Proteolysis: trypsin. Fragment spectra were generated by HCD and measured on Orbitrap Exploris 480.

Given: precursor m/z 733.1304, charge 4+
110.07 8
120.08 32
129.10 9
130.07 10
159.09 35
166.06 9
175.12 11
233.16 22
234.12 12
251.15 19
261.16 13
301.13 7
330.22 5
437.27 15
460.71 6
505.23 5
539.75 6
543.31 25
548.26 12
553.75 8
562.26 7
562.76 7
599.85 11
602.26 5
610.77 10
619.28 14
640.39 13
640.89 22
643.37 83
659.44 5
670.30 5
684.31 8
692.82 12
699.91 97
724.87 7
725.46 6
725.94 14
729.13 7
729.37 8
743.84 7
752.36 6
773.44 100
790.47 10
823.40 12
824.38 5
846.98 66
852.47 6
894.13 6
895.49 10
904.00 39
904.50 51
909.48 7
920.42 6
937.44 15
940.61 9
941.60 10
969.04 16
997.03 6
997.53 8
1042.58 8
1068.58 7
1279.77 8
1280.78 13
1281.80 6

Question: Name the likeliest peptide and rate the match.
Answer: IHDKEEANWNFFLSLPDVDRTKVR, probability 0.99

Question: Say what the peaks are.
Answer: 773.44 y13++; 699.91 y12++; 643.37 y11++; 846.98 y14++; 904.50 y15++ 13C; 904.00 y15++; 159.09 imm W; 120.08 imm F; 543.31 y9++; 233.16 internal FL-CO; 251.15 b2; 437.27 y7++; 937.44 b8; 619.28 b10++; 261.16 internal FL; 823.40 b7; 692.82 b11++; 175.12 y1; 599.85 y10++; 895.49 y15-NH3++; 610.77 b10-NH3++; 553.75 b9-NH3++; 997.53 y16++ 13C; 110.07 imm H; 684.31 b11-NH3++; 562.76 b9++ 13C; 562.26 b9++; 1068.58 y9-NH3; 301.13 internal NW; 920.42 b8-NH3; 997.03 y16++; 752.36 b6; 460.71 b8-NH3++; 330.22 y5++; 659.44 y5

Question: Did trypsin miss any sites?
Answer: Missed cleavage count: 3; located after K4, R20 and K22.

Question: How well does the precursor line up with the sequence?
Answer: The calculated m/z comes out at 733.1293, for an error of +1.5 ppm.

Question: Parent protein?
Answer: Pyruvate flavodoxin/ferredoxin oxidoreductase domain protein (Amuc_0799, B2UQ98), residues 789 to 812.

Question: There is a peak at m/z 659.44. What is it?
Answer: Ion: y5. m/z: 659.44. Corresponds to the last 5 residues (RTKVR), charge 1+.